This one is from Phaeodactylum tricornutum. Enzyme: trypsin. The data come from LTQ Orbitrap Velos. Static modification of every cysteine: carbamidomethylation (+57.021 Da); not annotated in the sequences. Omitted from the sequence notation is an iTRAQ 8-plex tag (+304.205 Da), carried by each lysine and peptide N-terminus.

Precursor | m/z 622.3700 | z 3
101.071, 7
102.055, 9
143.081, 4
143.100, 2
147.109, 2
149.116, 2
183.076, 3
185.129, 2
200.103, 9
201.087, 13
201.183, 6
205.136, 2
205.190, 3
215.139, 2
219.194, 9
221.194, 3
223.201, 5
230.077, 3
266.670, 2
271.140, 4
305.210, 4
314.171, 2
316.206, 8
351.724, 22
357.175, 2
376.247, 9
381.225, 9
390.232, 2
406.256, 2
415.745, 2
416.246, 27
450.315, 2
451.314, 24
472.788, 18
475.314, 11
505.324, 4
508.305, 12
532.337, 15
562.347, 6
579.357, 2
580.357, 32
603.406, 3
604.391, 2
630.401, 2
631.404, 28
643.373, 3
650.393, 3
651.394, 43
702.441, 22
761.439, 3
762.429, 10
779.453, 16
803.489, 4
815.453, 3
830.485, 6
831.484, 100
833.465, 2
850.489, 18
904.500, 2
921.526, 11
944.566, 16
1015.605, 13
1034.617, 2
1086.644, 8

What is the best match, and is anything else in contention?
AVGVAEIAAQAEK, probability 99%

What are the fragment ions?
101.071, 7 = imm. Q
102.055, 9 = imm. E
143.081, 4 = internal AA
143.100, 2 = unknown
147.109, 2 = unknown
149.116, 2 = unknown
183.076, 3 = internal AE-H2O
185.129, 2 = internal IA
200.103, 9 = internal AQ
201.087, 13 = internal AE
201.183, 6 = unknown
205.136, 2 = unknown
205.190, 3 = unknown
215.139, 2 = unknown
219.194, 9 = unknown
221.194, 3 = unknown
223.201, 5 = unknown
230.077, 3 = unknown
266.670, 2 = unknown
271.140, 4 = internal AAQ
305.210, 4 = whole tag
314.171, 2 = internal AEI
316.206, 8 = unknown
351.724, 22 = unknown
357.175, 2 = internal GVAE
376.247, 9 = b(1)
381.225, 9 = y(4)-H2O^2
390.232, 2 = y(4)^2
406.256, 2 = unknown
415.745, 2 = unknown
416.246, 27 = unknown
450.315, 2 = unknown
451.314, 24 = y(1)
472.788, 18 = unknown
475.314, 11 = b(2)
505.324, 4 = unknown
508.305, 12 = unknown
532.337, 15 = b(3)
562.347, 6 = y(2)-H2O
579.357, 2 = unknown
580.357, 32 = y(2)
603.406, 3 = a(4)
604.391, 2 = unknown
630.401, 2 = unknown
631.404, 28 = b(4)
643.373, 3 = unknown
650.393, 3 = unknown
651.394, 43 = y(3)
702.441, 22 = b(5)
761.439, 3 = y(4)-H2O
762.429, 10 = y(4)-NH3
779.453, 16 = y(4)
803.489, 4 = a(6)
815.453, 3 = unknown
830.485, 6 = unknown
831.484, 100 = b(6)
833.465, 2 = y(5)-NH3
850.489, 18 = y(5)
904.500, 2 = y(6)-NH3
921.526, 11 = y(6)
944.566, 16 = b(7)
1015.605, 13 = b(8)
1034.617, 2 = y(7)
1086.644, 8 = b(9)

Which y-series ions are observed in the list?
y1, y2, y3, y4, y5, y6 and y7.

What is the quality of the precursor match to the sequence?
Theoretical m/z 622.3699; mass error +0.1 ppm.

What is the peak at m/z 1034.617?
The ion at m/z 1034.617 is y(7), corresponding to the last 7 residues (IAAQAEK), charge 1+.